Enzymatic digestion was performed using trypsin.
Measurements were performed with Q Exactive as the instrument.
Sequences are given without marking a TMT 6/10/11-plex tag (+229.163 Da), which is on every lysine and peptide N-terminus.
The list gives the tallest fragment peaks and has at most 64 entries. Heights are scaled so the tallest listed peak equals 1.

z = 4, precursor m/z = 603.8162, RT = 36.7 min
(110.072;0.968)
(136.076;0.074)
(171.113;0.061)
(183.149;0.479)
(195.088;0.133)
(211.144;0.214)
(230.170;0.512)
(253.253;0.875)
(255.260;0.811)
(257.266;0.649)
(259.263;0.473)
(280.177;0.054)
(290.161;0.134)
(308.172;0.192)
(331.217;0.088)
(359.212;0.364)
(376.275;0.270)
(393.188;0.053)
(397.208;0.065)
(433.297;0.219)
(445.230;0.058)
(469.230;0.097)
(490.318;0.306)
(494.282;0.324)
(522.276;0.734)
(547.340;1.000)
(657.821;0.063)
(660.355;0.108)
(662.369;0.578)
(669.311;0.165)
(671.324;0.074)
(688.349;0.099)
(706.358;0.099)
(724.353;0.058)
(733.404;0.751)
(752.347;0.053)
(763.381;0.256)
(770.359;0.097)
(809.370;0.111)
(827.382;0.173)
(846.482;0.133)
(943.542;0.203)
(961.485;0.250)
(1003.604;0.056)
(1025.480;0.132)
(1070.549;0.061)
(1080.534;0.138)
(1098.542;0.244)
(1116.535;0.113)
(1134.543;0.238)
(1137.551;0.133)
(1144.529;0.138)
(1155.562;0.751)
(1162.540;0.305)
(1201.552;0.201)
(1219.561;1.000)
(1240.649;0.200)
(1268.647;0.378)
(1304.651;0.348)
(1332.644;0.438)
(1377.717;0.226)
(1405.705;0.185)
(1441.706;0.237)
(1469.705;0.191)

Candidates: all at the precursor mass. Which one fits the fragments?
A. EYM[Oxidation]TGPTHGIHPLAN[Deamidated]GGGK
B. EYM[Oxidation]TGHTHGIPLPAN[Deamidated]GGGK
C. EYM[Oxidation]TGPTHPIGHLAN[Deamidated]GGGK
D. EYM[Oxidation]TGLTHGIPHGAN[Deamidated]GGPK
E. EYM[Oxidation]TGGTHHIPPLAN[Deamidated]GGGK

It's A: EYM[Oxidation]TGPTHGIHPLAN[Deamidated]GGGK.

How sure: very high, 99%
Peaks accounted for: imm. H (110.072); imm. Y (136.076); int. GI (171.113); int. PL-28 (183.149); int. HG (195.088); int. PL (211.144); whole tag (230.170); int. HGI (308.172); a1 (331.217); b1 (359.212); y1 (376.275); int. GPTH (393.188); int. PLAN[Deamidated] (397.208); y2 (433.297); int. HGIH (445.230); y3 (490.318); a2 (494.282); b2 (522.276); y4 (547.340); b10-18^2 (657.821); y5 (662.369); b3 (669.311); b4-64 (706.358); y6 (733.404); b4-18 (752.347); b5-64 (763.381); b4 (770.359); b5-18 (809.370); b5 (827.382); y7 (846.482); y8 (943.542); b7-64 (961.485); b7 (1025.480); b8-64 (1098.542); a8 (1134.543); b8-18 (1144.529); b9-64 (1155.562); b8 (1162.540); b9-18 (1201.552); b9 (1219.561); b10-64 (1268.647); a10 (1304.651); b10 (1332.644); b11-64 (1405.705); a11 (1441.706); b11 (1469.705)